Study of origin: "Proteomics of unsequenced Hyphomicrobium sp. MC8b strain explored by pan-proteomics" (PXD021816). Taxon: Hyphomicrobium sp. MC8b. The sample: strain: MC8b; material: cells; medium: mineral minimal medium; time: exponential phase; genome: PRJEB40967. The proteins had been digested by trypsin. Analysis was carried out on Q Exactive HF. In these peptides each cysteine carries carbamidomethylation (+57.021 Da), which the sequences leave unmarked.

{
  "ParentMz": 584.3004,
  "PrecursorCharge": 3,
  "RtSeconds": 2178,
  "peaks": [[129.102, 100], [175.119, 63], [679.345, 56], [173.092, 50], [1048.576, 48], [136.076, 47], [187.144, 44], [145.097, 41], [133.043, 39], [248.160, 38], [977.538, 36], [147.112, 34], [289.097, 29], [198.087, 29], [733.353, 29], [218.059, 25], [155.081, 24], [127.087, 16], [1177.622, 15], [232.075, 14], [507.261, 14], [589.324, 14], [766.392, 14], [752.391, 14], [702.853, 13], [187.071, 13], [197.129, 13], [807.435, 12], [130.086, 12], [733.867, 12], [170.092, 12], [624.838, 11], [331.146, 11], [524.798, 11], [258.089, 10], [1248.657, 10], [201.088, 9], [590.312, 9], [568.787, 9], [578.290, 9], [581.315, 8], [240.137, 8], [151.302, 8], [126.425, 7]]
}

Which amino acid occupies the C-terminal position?
Lysine, K.

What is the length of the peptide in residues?
Its length is 17 residues.

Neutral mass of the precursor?
Mass (neutral) 1749.879 Da, computed as (m/z − 1.00728) × 3.

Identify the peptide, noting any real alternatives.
{"ATLGCAEAGLKTACVTK": "high"}

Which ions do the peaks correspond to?
129.102 y1-H2O, 130.086 y1-NH3, 133.043 immonium C(cam), 145.097 a2, 147.112 y1, 155.081 b2-H2O, 173.092 b2, 201.088 int. AE, 218.059 int. GC, 232.075 int. CA, 248.160 y2, 289.097 int. GCA, 507.261 y4, 524.798 y10^2, 578.290 y5, 589.324 y11^2, 624.838 y12^2, 679.345 y6, 733.353 y14^2, 807.435 y7, 977.538 y9, 1048.576 y10, 1177.622 y11, 1248.657 y12